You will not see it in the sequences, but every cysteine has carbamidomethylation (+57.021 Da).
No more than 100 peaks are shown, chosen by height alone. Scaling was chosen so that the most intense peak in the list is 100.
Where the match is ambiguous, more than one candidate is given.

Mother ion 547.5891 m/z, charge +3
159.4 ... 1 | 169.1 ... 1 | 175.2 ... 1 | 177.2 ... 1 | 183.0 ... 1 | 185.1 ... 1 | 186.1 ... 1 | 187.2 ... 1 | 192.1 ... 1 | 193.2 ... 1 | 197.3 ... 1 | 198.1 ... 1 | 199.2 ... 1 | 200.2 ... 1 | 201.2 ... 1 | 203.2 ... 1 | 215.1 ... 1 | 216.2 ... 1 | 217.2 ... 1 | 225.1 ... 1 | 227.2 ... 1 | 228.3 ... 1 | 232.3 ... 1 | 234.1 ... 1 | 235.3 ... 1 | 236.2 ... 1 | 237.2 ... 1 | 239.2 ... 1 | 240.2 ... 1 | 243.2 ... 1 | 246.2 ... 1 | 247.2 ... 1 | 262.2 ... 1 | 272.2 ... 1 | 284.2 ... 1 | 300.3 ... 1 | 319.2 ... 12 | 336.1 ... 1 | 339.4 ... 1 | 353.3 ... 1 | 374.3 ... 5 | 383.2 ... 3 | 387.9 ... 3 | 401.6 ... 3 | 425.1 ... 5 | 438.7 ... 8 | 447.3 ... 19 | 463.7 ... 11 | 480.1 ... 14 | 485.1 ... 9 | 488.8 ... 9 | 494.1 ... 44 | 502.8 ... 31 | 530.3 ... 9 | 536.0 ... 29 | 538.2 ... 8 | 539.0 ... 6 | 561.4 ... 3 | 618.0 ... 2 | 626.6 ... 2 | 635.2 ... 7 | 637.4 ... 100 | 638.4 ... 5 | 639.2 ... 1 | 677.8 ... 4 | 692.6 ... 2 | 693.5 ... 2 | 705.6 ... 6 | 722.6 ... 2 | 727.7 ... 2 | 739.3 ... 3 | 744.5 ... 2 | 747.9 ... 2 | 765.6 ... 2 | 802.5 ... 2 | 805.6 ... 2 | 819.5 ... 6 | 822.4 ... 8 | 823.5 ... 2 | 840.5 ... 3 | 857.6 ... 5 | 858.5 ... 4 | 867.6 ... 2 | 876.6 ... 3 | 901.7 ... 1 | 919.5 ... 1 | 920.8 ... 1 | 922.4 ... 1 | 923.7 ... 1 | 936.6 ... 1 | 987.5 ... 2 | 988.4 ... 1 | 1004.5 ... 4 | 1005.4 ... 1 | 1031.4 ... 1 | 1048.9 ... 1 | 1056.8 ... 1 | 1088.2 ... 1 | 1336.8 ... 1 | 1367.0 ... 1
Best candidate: FSHSVFNGQPDFMK, 0.99
Modified residues: none
Molecular formula: C75H105N19O21S
Matched intensity: 58%
Protein: Acetolactate synthase (ilvB, A0A0H3K9N7)
Protein's organism: Staphylococcus aureus
Neutral mass: 1639.745 Da
Fragment assignments: 637.4: y5, 494.1: b9-18^2+, 502.8: b9^2+, 319.2: y5^2+, 463.7: y12-18^3+, 530.3: a5, 438.7: b8^2+, 822.4: y7, 705.6: b6, 819.5: b7, 638.4: y5 isotope, 1004.5: b9, 876.6: b8, 383.2: y6^2+, 987.5: b9-17, 626.6: y11-18^2+, 823.5: y7 isotope, 988.4: b9-17 isotope, 1005.4: b9 isotope

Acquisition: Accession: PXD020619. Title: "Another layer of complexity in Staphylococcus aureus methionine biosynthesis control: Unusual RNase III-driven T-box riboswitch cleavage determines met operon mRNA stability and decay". Taxon: Staphylococcus aureus subsp. aureus str. Newman. Experimental condition: strain: Newman; material: cells; medium: chemically defined medium without methionine; treatment: methionine addition after methionine deprivation; dose: 10 mM methionine. The proteins underwent trypsin digestion. The fragment scans are low resolution (about ±0.5 m/z).